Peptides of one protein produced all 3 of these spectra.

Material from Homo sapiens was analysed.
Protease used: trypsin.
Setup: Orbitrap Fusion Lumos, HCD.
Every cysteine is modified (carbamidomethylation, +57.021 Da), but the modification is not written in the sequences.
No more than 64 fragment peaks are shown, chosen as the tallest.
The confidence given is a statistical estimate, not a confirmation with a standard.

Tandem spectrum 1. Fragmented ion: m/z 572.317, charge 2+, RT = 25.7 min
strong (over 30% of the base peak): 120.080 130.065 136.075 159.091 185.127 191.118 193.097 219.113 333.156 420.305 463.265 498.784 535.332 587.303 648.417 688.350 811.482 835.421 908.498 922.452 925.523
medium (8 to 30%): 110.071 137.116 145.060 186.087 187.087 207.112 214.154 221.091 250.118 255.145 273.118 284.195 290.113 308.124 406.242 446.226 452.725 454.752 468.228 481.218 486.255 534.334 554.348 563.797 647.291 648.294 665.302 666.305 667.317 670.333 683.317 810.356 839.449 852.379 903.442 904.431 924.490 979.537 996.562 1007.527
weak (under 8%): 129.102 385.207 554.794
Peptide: FANYIDK[Label:13C(6)15N(2)]VR[Label:13C(6)15N(4)]
Chance of being right: 99%
Lower-ranked matches: none in contention
Fragment annotation:
| m/z | ion |
|---|---|
| 925.523 | y7 |
| 120.080 | imm. F |
| 648.417 | y5 |
| 811.482 | y6 |
| 191.118 | a2 |
| 535.332 | y4 |
| 219.113 | b2 |
| 136.075 | imm. Y |
| 420.305 | y3 |
| 908.498 | y7-17 |
| 498.784 | y8(2+) |
| 185.127 | y1 |
| 463.265 | y7(2+) |
| 333.156 | b3 |
| 996.562 | y8 |
| 186.087 | internal AN |
| 979.537 | y8-17 |
| 406.242 | y6(2+) |
| 454.752 | y7-17(2+) |
| 284.195 | y2 |

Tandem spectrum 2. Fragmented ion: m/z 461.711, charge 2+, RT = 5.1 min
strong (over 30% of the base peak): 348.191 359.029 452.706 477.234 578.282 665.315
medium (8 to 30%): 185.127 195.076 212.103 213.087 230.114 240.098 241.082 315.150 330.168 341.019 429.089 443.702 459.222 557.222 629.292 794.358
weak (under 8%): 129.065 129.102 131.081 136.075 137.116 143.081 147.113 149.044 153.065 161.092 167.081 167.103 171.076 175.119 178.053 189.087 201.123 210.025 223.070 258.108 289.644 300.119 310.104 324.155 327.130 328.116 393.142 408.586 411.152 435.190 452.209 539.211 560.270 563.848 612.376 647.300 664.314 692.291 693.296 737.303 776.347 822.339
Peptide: QESTEYR[Label:13C(6)15N(4)]
Chance of being right: 99%
Lower-ranked matches: none in contention
Fragment annotation:
| m/z | ion |
|---|---|
| 665.315 | y5 |
| 452.706 | precursor-18(2+) |
| 348.191 | y2 |
| 477.234 | y3 |
| 578.282 | y4 |
| 185.127 | y1 |
| 241.082 | b2-17 |
| 794.358 | y6 |
| 240.098 | b2-18 |
| 230.114 | a2 |
| 459.222 | y3-18 |
| 557.222 | b5-18 |
| 136.075 | imm. Y |
| 647.300 | y5-18 |
| 171.076 | internal ST-18 |
| 161.092 | internal ST-28 |
| 776.347 | y6-18 |
| 324.155 | y5-18(2+) |
| 258.108 | b2 |
| 560.270 | y4-18 |
| 189.087 | internal ST |
| 328.116 | b3-17 |
| 327.130 | b3-18 |
| 289.644 | y4(2+) |

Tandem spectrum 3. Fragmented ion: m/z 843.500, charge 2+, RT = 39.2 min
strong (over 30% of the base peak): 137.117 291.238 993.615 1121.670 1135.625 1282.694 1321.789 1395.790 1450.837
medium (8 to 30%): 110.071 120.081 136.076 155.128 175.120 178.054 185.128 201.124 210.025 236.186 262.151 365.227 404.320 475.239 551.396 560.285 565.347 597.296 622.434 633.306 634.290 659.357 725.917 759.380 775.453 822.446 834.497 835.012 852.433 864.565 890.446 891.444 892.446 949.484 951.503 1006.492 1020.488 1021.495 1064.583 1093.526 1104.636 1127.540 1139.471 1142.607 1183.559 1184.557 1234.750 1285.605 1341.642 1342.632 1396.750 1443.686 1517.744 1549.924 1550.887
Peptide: K[Label:13C(6)15N(2)]VESLQEEIAFLK[Label:13C(6)15N(2)]K[Label:13C(6)15N(2)]
Chance of being right: 99%
Lower-ranked matches: none in contention
Fragment annotation:
| m/z | ion |
|---|---|
| 137.117 | y1-18 |
| 1450.837 | y12 |
| 1395.790 | b12 |
| 1321.789 | y11 |
| 1282.694 | b11 |
| 1135.625 | b10 |
| 291.238 | y2 |
| 1121.670 | y9 |
| 993.615 | y8 |
| 834.497 | precursor-18(2+) |
| 1549.924 | y13 |
| 775.453 | y13(2+) |
| 1064.583 | b9 |
| 864.565 | y7 |
| 951.503 | b8 |
| 1234.750 | y10 |
| 120.081 | imm. F |
| 551.396 | y4 |
| 1104.636 | y9-17 |
| 725.917 | y12(2+) |
| 365.227 | b3 |
| 155.128 | y1 |
| 201.124 | internal SL |
| 404.320 | y3 |
| 822.446 | b7 |
| 622.434 | y5 |
| 236.186 | b2 |
| 565.347 | b5 |

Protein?
Vimentin (VIM, P08670).

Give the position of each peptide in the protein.
FANYIDKVR (114-122), KVESLQEEIAFLKK (223-236), QESTEYR (314-320).

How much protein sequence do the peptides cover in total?
30 out of 466 residues (6%).